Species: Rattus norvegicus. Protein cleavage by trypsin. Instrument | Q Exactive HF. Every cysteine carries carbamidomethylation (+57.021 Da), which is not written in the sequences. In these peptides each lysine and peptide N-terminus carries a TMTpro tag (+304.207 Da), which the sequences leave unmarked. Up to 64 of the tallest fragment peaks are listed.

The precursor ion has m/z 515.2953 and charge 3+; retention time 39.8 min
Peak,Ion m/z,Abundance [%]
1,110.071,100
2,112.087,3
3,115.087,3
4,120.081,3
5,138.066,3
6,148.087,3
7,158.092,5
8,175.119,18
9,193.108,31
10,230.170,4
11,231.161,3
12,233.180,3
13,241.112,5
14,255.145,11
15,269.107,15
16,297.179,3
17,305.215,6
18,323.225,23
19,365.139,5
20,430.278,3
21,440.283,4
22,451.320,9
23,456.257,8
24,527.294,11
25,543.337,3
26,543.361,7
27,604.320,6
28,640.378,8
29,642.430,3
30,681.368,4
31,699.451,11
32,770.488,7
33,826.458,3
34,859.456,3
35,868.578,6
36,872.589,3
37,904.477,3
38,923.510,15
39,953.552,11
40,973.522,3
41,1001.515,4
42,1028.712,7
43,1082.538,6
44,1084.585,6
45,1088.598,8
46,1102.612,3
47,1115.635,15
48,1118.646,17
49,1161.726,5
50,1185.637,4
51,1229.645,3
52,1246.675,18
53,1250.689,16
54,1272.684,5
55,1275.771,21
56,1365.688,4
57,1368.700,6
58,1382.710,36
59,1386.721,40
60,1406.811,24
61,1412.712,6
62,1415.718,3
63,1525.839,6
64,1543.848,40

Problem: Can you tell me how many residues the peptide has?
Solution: Residues: 12.

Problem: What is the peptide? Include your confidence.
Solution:
1. HMNSAGVLAALR | firm

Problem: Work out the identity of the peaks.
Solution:
110.071  imm(H)
112.087  imm(R-NH3)
158.092  y(1)-NH3+
175.119  y(1)+
305.215  cleaved tag
430.278  y(4)+
543.361  y(5)+
642.430  y(6)+
699.451  y(7)+
770.488  y(8)+
953.552  y(10)-H2O+
973.522  a(7)+
1001.515  b(7)+
1084.585  y(11)-H2O+
1102.612  y(11)+
1185.637  b(9)+